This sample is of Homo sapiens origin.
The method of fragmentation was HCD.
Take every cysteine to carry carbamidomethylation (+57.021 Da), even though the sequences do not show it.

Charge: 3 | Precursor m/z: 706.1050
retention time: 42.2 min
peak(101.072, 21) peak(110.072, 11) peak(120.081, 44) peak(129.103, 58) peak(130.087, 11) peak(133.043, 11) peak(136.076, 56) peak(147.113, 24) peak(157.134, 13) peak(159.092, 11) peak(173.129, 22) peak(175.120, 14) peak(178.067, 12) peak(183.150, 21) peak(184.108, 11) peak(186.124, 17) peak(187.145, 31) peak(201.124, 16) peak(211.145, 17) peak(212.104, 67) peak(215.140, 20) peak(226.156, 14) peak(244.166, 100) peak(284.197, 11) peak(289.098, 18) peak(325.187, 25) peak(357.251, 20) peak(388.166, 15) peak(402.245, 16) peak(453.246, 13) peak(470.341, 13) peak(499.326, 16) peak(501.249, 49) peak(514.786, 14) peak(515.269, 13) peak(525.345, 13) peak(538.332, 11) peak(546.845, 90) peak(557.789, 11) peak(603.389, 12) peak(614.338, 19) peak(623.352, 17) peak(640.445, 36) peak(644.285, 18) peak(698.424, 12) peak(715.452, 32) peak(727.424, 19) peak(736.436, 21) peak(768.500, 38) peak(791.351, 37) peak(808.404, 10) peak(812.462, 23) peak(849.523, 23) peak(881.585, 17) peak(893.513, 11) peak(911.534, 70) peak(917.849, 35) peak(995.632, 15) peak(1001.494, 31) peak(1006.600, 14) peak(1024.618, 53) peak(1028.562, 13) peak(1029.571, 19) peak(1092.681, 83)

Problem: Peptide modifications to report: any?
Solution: Negative.

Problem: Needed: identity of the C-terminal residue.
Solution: Lysine, i.e. K.

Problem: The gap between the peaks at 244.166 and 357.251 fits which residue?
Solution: That is a gap of 113.085, so it matches leucine or isoleucine (L/I) (residue mass 113.084).

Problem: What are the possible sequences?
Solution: GKVTIAQGGVLPNIQAVLLPK
How sure: 99%

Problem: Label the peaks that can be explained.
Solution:
* 101.072 = Q immonium
* 129.103 = y1-18
* 130.087 = y1-17
* 147.113 = y1
* 173.129 = int. VT-28
* 183.150 = int. LP-28
* 184.108 = int. PN-28
* 186.124 = b2
* 187.145 = int. TI-28
* 201.124 = int. VT
* 211.145 = int. LP
* 212.104 = int. PN
* 215.140 = int. TI
* 226.156 = y2-18
* 244.166 = y2
* 284.197 = int. AVL
* 325.187 = int. LPN
* 357.251 = y3
* 453.246 = int. PNIQ
* 499.326 = b5
* 538.332 = y10-17(2+)
* 546.845 = y10(2+)
* 603.389 = y11(2+)
* 623.352 = int. PNIQAV
* 640.445 = y6
* 698.424 = b7
* 768.500 = y7
* 812.462 = b9
* 881.585 = y8
* 911.534 = b10
* 995.632 = y9
* 1006.600 = b11-18
* 1024.618 = b11
* 1092.681 = y10

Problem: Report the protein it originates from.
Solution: Histone H2A type 1-D (H2AC7, P20671), residues 99 to 119 (shared; other genes: 6).